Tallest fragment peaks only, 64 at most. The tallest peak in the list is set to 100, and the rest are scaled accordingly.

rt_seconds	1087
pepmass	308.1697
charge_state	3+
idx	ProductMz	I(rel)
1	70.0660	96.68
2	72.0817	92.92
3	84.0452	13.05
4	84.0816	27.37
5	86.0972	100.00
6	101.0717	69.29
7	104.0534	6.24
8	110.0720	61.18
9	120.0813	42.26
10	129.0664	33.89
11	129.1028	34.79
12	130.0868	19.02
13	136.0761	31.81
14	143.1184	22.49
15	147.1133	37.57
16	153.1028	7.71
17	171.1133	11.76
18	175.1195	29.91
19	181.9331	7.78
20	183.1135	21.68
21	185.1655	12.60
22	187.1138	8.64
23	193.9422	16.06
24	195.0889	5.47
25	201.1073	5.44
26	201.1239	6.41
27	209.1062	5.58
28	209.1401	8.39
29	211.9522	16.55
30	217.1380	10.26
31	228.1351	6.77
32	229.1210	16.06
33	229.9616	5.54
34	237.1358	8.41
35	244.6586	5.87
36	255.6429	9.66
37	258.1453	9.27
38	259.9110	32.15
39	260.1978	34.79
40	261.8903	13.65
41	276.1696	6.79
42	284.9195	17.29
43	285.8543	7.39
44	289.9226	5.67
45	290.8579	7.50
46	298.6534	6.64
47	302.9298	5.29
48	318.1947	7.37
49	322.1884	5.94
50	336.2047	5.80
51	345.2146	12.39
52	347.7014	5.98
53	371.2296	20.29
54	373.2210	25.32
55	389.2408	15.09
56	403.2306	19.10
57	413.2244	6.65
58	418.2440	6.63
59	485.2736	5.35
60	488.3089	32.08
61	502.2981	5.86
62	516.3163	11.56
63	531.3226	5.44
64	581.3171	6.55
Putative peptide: IDYDRIK
Match confidence: 55%
Precursor neutral mass: 921.487 Da
Identified fragments: imm K-NH3 = 84.0816, imm L/I = 86.0972, y1-H2O = 129.1028, y1-NH3 = 130.0868, imm Y = 136.0761, y1 = 147.1133, a2 = 201.1239, b2 = 229.1210, y2 = 260.1978, y5²⁺ = 347.7014, y4 = 531.3226

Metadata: The biological source of the sample is Homo sapiens. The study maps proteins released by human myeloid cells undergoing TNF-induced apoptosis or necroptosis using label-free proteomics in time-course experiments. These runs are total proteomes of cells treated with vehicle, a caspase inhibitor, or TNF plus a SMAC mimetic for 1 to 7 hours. Urea denaturation and sonication, DTT reduction, iodoacetamide alkylation, LysC/trypsin overnight digestion, C18 StageTip cleanup; label-free LC-MS/MS on Orbitrap instruments. Recorded for this sample: time: 1 h; method: label-free. Digestion: trypsin. The peptide ions were fragmented by HCD.